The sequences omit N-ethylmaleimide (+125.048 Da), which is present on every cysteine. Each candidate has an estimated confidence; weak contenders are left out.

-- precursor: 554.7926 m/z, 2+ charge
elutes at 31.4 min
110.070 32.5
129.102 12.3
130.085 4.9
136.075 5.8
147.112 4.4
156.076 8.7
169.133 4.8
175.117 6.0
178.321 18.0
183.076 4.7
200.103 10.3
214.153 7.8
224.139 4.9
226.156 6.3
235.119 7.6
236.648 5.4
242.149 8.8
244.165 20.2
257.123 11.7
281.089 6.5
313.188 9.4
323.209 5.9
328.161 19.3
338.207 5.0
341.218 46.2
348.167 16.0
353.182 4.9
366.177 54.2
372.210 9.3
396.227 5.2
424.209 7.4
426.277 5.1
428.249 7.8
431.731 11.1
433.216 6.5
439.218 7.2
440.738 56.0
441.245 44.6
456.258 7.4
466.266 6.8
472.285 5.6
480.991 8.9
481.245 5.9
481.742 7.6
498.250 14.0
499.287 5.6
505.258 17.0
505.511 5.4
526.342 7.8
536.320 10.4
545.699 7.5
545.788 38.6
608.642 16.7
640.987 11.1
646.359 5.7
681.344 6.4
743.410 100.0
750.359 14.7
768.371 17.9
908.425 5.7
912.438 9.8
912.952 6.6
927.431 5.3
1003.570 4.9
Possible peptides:
* LDHPFASPPK | 0.99
Mods: none
Elemental formula: C52H77N13O14
Mass error: -0.6 ppm
Bond coverage: 9 of 9
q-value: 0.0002
Observed mass: 1107.571 Da
Fragment matches: Imm-H 110.07; y1-H2O 129.10; y1-NH3 130.09; y1 147.11; y2-H2O 226.16; int. HP 235.12; y2 244.17; y3-H2O 323.21; y3 341.22; b3-H2O 348.17; int. ASPP 353.18; b3 366.18; y7^2 372.21; b8-H2O^2 424.21; y4 428.25; y8-H2O^2 431.73; b8^2 433.22; y8^2 440.74; b9^2 481.74; y9^2 498.25; y5 499.29; prec-H2O^2 545.79; y6 646.36; b6 681.34; y7 743.41; b7-H2O 750.36; b7 768.37

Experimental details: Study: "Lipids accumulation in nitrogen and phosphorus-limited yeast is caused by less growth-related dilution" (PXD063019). Species in the dataset: Yarrowia lipolytica and Rhodotorula toruloides. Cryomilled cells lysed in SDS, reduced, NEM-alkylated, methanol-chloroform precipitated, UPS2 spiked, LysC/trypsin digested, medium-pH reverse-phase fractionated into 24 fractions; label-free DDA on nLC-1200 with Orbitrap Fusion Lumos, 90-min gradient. Sample conditions: strain: IFO0880; material: cells; method: label-free data-dependent acquisition, Orbitrap Fusion Lumos. Digestion was done with trypsin. Fragmentation type: HCD.